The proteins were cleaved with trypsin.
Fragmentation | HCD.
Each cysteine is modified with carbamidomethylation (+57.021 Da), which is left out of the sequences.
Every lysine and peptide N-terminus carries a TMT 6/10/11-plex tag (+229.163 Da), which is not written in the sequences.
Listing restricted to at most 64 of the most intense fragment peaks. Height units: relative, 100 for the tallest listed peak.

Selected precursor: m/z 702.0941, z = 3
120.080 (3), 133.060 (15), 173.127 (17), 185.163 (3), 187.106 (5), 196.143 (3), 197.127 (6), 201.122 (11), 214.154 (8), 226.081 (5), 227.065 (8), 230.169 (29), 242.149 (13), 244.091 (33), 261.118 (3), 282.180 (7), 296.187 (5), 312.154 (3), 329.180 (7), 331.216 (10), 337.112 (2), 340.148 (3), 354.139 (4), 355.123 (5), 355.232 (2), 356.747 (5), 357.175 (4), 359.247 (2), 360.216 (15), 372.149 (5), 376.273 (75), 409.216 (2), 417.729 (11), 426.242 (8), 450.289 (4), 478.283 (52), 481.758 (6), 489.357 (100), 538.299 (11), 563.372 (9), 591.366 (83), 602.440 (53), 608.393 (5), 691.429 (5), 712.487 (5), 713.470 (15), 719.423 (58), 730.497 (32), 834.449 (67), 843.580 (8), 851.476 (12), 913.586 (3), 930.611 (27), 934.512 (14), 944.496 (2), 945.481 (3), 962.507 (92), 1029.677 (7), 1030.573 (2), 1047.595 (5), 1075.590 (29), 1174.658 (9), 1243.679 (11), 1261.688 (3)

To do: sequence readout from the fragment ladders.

Precursor neutral mass is 2103.260 Da (m/z 702.0941, charge state 3+).

We read the y series from the C-terminus, starting from water plus a proton (19.018):
y1 376.273: +357.255 = K(+229.16)
y2 489.357: +113.084 = L/I
y3 602.440: +113.083 = L/I
y4 730.497: +128.057 = Q
y5 843.580: +113.083 = L/I
y6 930.611: +87.031 = S
y7 1029.677: +99.066 = V
Delta mass, final y ion to intact peptide (MH+): 1074.59 = residues left unassigned

In the b series, reading runs from the N-terminus and begins at a proton (1.007):
b1 331.216: +330.209 = T with the terminal +229.16
b2 478.283: +147.067 = F
b3 591.366: +113.083 = L/I
b4 719.423: +128.057 = Q
b5 834.449: +115.026 = D
b6 962.507: +128.058 = Q
b7 1075.590: +113.083 = L/I
b8 1174.658: +99.068 = V
b9 1261.688: +87.030 = S

The match is the peptide TFIQDQLVSLQILK. Its calculated mass is 2103.271 Da. Caveat: nothing in these steps tells L from I.

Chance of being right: 0.99
Peaks accounted for: 120.080 = immonium F | 173.127 = int SL-CO | 187.106 = int VS | 201.122 = int SL | 214.154 = int IQ-CO | 230.169 = cleaved tag | 242.149 = int IQ | 244.091 = int QD | 329.180 = int SLQ | 331.216 = b1 | 355.232 = int LQI | 357.175 = int IQD | 359.247 = y1-NH3 | 372.149 = int QDQ | 376.273 = y1 | 450.289 = a2 | 478.283 = b2 | 489.357 = y2 | 563.372 = a3 | 591.366 = b3 | 602.440 = y3 | 691.429 = a4 | 712.487 = y4-H2O | 713.470 = y4-NH3 | 719.423 = b4 | 730.497 = y4 | 834.449 = b5 | 843.580 = y5 | 913.586 = y6-NH3 | 930.611 = y6 | 934.512 = a6 | 944.496 = b6-H2O | 945.481 = b6-NH3 | 962.507 = b6 | 1029.677 = y7 | 1047.595 = a7 | 1075.590 = b7 | 1174.658 = b8 | 1243.679 = b9-H2O | 1261.688 = b9